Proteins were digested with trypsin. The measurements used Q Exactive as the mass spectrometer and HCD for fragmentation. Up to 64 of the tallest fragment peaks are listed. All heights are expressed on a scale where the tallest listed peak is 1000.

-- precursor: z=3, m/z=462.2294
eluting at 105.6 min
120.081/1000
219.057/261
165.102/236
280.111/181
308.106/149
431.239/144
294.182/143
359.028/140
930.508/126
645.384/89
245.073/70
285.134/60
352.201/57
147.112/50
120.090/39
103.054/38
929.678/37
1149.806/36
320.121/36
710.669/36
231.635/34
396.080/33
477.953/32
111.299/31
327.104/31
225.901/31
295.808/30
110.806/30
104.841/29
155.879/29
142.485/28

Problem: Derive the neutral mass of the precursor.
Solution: Subtract 1.00728 from the m/z and multiply the result by 3: 1383.666 Da.

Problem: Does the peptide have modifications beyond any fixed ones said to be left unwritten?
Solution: Yes, the peptide is modified: carbamidomethylation on C2.

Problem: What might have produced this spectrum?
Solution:
#1 FC[Carbamidomethyl]FGDITIHFK | almost certain

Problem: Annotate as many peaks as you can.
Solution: [(120.081, "F immonium"), (147.112, "y1"), (280.111, "a2"), (285.134, "int(HF)"), (294.182, "y2"), (308.106, "b2"), (352.201, "int(TIH)"), (431.239, "y3"), (645.384, "y5"), (930.508, "y8")]

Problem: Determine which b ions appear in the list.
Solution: b2.

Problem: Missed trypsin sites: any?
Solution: None.